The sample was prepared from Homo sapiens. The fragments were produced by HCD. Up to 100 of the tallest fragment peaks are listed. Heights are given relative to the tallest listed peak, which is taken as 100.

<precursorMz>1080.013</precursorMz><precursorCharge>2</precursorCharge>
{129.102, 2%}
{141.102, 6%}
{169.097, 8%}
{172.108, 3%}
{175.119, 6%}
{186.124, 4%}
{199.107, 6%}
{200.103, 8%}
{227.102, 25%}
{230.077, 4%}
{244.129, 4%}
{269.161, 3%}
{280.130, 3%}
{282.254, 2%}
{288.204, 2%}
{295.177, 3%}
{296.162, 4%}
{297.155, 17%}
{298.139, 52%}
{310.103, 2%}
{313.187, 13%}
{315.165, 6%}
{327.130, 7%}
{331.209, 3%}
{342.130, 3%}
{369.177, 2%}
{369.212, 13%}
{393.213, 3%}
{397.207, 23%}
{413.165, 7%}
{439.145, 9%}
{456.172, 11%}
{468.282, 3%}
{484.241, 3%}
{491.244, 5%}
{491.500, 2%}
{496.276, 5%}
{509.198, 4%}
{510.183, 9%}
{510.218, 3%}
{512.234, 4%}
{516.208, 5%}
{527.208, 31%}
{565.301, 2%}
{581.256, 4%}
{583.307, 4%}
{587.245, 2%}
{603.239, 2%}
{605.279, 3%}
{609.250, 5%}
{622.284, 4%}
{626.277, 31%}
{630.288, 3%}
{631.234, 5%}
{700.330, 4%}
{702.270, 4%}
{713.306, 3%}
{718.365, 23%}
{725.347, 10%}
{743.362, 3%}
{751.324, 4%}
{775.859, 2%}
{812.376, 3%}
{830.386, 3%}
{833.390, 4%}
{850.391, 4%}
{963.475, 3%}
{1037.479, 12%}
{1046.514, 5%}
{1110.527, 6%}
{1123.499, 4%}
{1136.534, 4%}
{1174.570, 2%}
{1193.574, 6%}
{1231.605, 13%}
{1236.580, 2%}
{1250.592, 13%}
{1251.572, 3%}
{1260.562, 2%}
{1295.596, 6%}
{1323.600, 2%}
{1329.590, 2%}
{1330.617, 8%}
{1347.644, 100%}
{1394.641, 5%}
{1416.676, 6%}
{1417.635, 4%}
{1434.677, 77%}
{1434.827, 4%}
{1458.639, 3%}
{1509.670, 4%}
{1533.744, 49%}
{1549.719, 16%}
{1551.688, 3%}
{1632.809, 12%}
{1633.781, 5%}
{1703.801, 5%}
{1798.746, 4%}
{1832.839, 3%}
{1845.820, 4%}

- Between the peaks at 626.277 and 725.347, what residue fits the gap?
  The gap is 99.070, which matches valine (V), residue mass 99.068.

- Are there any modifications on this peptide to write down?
  Yes - carbamidomethylation on C18.

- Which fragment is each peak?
  y1 (175.119), y3 (331.209), y4 (491.244), y5 (605.279), y6 (718.365), y7 (833.390), y9 (1037.479), y11 (1193.574), y12 (1250.592), y13 (1347.644), y14 (1434.677), y15 (1533.744), y16 (1632.809), b2 (230.077), b3 (327.130), b4 (456.172), b5 (527.208), b6 (626.277), b7 (725.347), b8 (812.376), y13-NH3 (1330.617), y14-H2O (1416.676), y14-NH3 (1417.635), b3-NH3 (310.103), b4-NH3 (439.145), b5-H2O (509.198), b5-NH3 (510.183), b6-NH3 (609.250), internal PE-CO (199.107), internal PE (227.102), internal PEA-H2O (280.130), internal PEA (298.139), internal DPE (342.130), internal PEAV (397.207), internal DPEA (413.165), internal PEAVV (496.276), internal PEAVVS (583.307)

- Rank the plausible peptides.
    NDPEAVVSPGGVGFDINC(+57.02)GVR | very strong